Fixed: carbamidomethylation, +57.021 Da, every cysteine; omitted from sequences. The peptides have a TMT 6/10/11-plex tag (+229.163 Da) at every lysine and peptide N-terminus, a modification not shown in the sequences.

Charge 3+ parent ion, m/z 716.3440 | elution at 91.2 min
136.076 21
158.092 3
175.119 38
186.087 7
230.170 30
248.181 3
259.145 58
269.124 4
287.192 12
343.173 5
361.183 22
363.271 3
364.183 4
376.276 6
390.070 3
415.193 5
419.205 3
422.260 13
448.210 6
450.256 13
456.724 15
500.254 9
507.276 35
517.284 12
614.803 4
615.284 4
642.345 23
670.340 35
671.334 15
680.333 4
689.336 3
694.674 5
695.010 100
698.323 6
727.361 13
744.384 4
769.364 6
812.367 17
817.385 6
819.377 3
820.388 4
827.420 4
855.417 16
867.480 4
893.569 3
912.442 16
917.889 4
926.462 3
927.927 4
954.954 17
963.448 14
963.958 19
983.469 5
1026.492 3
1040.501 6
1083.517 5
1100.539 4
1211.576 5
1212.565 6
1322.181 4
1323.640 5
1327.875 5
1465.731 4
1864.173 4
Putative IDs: {"GYGYGQGAGTLNM(+15.99)DRGER": "99%"}
Modified residues: oxidation on M13; Chemical formula: C86[13C]4H140N27[15N]O31S; Theoretical neutral mass: 2146.0065 Da; Intensity explained: 70%; Precursor neutral mass: 2146.010 Da
Explained peaks:
136.076 21 imm. Y
158.092 3 y1-NH3
175.119 38 y1
186.087 7 int(GQ)
230.170 30 intact tag
248.181 3 unknown
259.145 58 y4^2
269.124 4 unknown
287.192 12 b1
343.173 5 y3-H2O
361.183 22 y3
363.271 3 unknown
364.183 4 unknown
376.276 6 unknown
390.070 3 unknown
415.193 5 unknown
419.205 3 unknown
422.260 13 a2
448.210 6 unknown
450.256 13 b2
456.724 15 unknown
500.254 9 y4-NH3
507.276 35 b3
517.284 12 y4
614.803 4 unknown
615.284 4 y5-NH3
642.345 23 a4
670.340 35 b4
671.334 15 unknown
680.333 4 unknown
689.336 3 unknown
694.674 5 unknown
695.010 100 p-CH4SO^3
698.323 6 unknown
727.361 13 b5
744.384 4 unknown
769.364 6 unknown
812.367 17 y15-NH3^2
817.385 6 unknown
819.377 3 unknown
820.388 4 unknown
827.420 4 a6
855.417 16 b6
867.480 4 unknown
893.569 3 unknown
912.442 16 b7
917.889 4 unknown
926.462 3 unknown
927.927 4 unknown
954.954 17 unknown
963.448 14 unknown
963.958 19 unknown
983.469 5 unknown
1026.492 3 unknown
1040.501 6 b9
1083.517 5 unknown
1100.539 4 y10-CH4SO
1211.576 5 unknown
1212.565 6 unknown
1322.181 4 unknown
1323.640 5 unknown
1327.875 5 unknown
1465.731 4 unknown
1864.173 4 unknown

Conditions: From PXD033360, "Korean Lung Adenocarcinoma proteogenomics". Material from Homo sapiens was analysed. The sample: material: lung tissue; clinical group: never-smoker lung adenocarcinoma without EGFR or ALK alteration; extract: tryptic peptides, high-pH reversed-phase fraction, global proteome; fraction: 4. The protein sample was treated with trypsin for digestion. The spectra come from Q Exactive, and fragmentation was by HCD.